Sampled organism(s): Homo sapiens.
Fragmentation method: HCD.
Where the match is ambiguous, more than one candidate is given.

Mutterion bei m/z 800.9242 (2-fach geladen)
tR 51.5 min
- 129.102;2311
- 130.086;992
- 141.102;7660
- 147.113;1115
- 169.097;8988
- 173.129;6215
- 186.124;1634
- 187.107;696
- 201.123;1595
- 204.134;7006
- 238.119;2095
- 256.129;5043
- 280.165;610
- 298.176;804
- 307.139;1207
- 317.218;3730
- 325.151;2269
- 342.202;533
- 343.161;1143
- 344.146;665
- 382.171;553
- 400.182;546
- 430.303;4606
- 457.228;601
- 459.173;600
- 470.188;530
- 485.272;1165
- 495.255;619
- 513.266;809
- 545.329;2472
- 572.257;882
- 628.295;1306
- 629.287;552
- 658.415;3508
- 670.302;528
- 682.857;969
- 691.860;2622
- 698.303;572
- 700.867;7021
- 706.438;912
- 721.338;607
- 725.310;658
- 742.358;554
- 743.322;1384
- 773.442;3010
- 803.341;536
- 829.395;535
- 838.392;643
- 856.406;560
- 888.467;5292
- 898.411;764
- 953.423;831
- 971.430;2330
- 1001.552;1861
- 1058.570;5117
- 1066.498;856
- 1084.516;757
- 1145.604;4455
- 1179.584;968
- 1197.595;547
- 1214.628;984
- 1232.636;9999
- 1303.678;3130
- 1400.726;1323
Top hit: SLPASSGLDDLDLLGK 0.99
Molecular formula: C69H117N17O26; Theoretical neutral mass: 1599.8356 Da; Mass error: -1.1 ppm; Bonds covered: 14 of 15; Source protein: ADP-ribosylation factor-binding protein GGA1 (GGA1, Q9UJY5); Protein positions: 413-428; Order taken from the database: S1-L2
Fragment matches: 129.102 is y(1)-H2O | 130.086 is y(1)-NH3 | 141.102 is int. PA-CO | 147.113 is y(1) | 169.097 is int. PA | 173.129 is a(2) | 186.124 is y(2)-H2O | 187.107 is y(2)-NH3 | 201.123 is b(2) | 204.134 is y(2) | 238.119 is int. PAS-H2O | 256.129 is int. PAS | 280.165 is b(3)-H2O | 298.176 is b(3) | 317.218 is y(3) | 342.202 is int. LDL | 343.161 is int. PASS | 344.146 is int. LDD | 400.182 is int. PASSG | 430.303 is y(4) | 457.228 is int. LDDL | 459.173 is int. DDLD | 513.266 is int. PASSGL | 545.329 is y(5) | 658.415 is y(6) | 691.860 is y(14)-H2O++ | 700.867 is y(14)++ | 773.442 is y(7) | 888.467 is y(8) | 1001.552 is y(9) | 1058.570 is y(10) | 1145.604 is y(11) | 1214.628 is y(12)-H2O | 1232.636 is y(12) | 1303.678 is y(13) | 1400.726 is y(14)